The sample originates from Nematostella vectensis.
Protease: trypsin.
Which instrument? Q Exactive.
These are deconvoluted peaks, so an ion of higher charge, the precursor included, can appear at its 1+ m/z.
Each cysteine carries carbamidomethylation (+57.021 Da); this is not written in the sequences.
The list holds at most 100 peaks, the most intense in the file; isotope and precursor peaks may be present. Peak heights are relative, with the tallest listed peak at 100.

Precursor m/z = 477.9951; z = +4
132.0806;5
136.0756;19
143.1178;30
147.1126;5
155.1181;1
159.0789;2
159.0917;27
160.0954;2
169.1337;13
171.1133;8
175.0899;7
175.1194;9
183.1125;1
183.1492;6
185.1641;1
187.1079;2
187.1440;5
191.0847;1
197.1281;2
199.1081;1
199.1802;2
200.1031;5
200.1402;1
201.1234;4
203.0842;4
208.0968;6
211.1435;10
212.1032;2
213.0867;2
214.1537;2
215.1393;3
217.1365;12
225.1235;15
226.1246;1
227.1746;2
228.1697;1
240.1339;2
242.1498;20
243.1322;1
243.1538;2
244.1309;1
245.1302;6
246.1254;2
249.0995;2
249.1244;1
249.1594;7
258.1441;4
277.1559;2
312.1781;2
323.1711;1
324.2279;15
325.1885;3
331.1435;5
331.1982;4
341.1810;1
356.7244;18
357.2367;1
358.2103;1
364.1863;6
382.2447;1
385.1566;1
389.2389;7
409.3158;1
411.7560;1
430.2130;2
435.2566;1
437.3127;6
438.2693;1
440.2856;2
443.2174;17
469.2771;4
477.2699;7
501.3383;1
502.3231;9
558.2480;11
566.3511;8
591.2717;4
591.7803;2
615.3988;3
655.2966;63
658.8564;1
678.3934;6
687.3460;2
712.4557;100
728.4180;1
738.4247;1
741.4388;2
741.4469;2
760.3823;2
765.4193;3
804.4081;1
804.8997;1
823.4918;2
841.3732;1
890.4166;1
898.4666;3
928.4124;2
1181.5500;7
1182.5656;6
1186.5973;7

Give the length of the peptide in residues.
Peptide length = 17 residues.

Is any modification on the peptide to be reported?
The answer is no.

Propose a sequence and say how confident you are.
AVMAQVKPGVSWPDMHR
Confidence: very strong

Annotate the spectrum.
y5	655.2966
a2	143.1178
Imm-W	159.0917
y3	443.2174
y4	558.2480
y1	175.1194
b2	171.1133
y10	1181.5500
internal MAQ	331.1435
y10^2	591.2717
Imm-W isotope	160.0954
y2	312.1781
y7	928.4124
y13-NH3^2	760.3823
internal VMAQ	430.2130
internal PGVS	341.1810
b7	728.4180
y6	841.3732
y14^2	804.4081
internal GVS	244.1309
internal VKPG	382.2447

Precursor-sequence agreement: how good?
m/z (calc) = 477.9947; error = +0.8 ppm.

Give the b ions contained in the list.
b2 and b7.

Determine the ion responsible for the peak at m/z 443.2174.
Peak at m/z 443.2174, assigned y3: the last 3 residues (MHR), charge 1+.